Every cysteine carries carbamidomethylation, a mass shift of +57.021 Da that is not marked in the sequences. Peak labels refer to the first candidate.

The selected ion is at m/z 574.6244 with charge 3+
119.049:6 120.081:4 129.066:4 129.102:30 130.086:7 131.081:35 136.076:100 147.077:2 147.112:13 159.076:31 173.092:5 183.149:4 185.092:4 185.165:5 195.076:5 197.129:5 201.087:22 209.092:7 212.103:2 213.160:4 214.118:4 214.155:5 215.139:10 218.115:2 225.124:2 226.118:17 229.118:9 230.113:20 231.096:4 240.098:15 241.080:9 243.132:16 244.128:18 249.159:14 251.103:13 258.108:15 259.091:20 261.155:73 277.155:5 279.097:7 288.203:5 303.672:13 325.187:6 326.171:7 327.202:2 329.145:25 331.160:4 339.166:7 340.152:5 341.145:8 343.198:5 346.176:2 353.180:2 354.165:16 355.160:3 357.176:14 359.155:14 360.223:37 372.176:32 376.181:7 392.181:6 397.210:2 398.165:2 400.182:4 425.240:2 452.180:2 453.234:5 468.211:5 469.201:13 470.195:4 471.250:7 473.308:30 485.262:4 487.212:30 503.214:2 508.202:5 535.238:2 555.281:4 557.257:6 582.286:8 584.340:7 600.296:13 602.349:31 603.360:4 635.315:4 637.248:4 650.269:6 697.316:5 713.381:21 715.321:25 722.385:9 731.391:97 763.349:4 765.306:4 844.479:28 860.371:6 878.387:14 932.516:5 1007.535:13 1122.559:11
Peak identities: 147.11: y1 +K, 261.16: y2 +N, 131.08: y2(2+), 360.22: y3 +V, 473.31: y4 +L, 602.35: y5 +E, 731.39: y6 +E, 844.48: y7 +I, 1007.54: y8 +Y, 1122.56: y9 +D, 159.08: b2 +SA, 230.11: b3 +A, 359.16: b4 +E, 487.21: b5 +Q, 600.30: b6 +I, 715.32: b7 +D, 878.39: b8 +Y, 129.10: y1-18, 130.09: y1-17, 244.13: y2-17, 343.20: y3-17, 584.34: y5-18, 713.38: y6-18, 212.10: b3-18, 341.15: b4-18, 469.20: b5-18, 582.29: b6-18, 697.32: b7-18, 860.37: b8-18, 331.16: a4, 173.09: int. AE-28, 185.17: int. LV-28, 201.09: int. AE, 213.16: int. LV, 214.12: int. VN, 215.14: int. IE-28, 225.12: int. IE-18, 229.12: int. ID, 231.10: int. EE-28, 240.10: int. EQ-18, 241.08: int. EE-18, 243.13: int. IE, 249.16: int. YI-28, 251.10: int. DY-28, 258.11: int. EQ, 259.09: int. EE, 277.16: int. YI, 279.10: int. DY, 327.20: int. LVN, 329.15: int. AEQ, 354.17: int. IEE-18, 357.18: int. QID, 372.18: int. IEE, 392.18: int. IDY, 400.18: int. AAEQ, 485.26: int. IEEL, 535.24: int. YIEE, 136.08: immonium Y
Top candidate: SAAEQIDYIEELVNK - 99%
Modifications: none | Share of listed intensity explained: 83% | Protein match: Enolase (eno, Q8DTS9) | Species: Streptococcus mutans | Neutral mass: 1720.851 Da | Order taken from the database: S1-A2

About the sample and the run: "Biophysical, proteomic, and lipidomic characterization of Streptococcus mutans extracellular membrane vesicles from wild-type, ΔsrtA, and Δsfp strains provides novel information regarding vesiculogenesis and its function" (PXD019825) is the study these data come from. Derived from Streptococcus mutans serotype C. Digestion enzyme: trypsin. The data come from Q Exactive HF.